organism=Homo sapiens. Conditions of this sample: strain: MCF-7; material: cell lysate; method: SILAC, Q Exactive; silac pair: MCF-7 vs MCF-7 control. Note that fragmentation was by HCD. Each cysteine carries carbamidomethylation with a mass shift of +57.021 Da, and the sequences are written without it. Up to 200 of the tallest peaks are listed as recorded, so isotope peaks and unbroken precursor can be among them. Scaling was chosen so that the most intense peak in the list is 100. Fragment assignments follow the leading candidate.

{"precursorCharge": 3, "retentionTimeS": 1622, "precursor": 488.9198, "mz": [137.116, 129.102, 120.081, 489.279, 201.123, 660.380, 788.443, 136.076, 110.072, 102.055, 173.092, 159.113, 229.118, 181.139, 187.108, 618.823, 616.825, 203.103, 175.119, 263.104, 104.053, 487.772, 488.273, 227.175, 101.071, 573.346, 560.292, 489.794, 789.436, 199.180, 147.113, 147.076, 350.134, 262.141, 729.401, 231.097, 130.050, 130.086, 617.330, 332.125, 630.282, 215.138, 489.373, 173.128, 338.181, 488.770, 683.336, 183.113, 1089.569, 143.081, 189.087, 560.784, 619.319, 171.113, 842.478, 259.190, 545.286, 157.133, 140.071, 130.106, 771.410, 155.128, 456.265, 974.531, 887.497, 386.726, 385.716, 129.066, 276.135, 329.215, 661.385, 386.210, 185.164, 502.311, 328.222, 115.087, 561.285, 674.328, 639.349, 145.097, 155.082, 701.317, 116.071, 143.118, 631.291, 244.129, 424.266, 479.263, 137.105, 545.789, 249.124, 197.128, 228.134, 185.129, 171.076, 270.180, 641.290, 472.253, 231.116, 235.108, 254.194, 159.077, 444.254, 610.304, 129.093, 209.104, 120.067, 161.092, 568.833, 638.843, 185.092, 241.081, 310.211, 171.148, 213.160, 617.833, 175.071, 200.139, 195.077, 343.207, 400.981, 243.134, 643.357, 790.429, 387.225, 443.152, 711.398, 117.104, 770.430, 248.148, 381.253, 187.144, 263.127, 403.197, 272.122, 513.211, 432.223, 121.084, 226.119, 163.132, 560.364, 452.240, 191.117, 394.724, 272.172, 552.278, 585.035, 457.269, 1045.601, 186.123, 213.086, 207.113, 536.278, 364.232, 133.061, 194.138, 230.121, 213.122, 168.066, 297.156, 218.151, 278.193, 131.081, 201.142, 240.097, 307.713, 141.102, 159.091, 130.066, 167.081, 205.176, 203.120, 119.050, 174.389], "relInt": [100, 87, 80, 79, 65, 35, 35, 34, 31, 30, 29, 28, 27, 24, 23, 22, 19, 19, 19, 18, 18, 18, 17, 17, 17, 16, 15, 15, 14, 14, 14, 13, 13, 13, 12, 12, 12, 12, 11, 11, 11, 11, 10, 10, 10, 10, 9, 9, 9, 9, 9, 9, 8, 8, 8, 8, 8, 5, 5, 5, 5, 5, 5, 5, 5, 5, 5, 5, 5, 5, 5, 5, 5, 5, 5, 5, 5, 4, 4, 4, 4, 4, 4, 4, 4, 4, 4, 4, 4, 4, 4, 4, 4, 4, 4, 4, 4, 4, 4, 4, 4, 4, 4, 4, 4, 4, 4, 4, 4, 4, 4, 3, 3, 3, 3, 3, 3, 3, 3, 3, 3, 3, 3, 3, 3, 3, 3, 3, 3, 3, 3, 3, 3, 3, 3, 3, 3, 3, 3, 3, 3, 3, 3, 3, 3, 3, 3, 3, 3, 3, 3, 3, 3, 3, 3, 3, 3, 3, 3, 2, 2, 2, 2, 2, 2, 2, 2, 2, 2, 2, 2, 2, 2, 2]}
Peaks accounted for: 147.113 y1, 218.151 y2, 502.311 y4, 573.346 y5, 660.380 y6, 788.443 y7, 394.724 y7++, 887.497 y8, 444.254 y8++, 974.531 y9, 1089.569 y10, 545.286 y10++, 618.823 y11++, 683.336 y12++, 229.118 b2, 129.102 y1-H2O, 130.086 y1-NH3, 200.139 y2-H2O, 643.357 y6-NH3, 770.430 y7-H2O, 771.410 y7-NH3, 385.716 y7-H2O++, 386.210 y7-NH3++, 479.263 y9-NH3++, 536.278 y10-H2O++, 610.304 y11-NH3++, 674.328 y12-H2O++, 201.123 a2, 332.125 internal FDS-H2O, 350.134 internal FDS, 101.071 imm(Q), 102.055 imm(E), 120.081 imm(F), 121.084 imm(F) iso1, 230.121 b2 iso1, 545.789 y10++ iso1, 619.319 y11++ iso1, 661.385 y6 iso1
Proposed sequence: VEFDSVQSAQRAK
Est. probability: 99%
Chemical formula: C62H101N19O22
Bond coverage: 11 of 12
Source protein: Heterogeneous nuclear ribonucleoprotein L (HNRNPL, P14866)
Taxon: Homo sapiens
Neutral mass: 1463.738 Da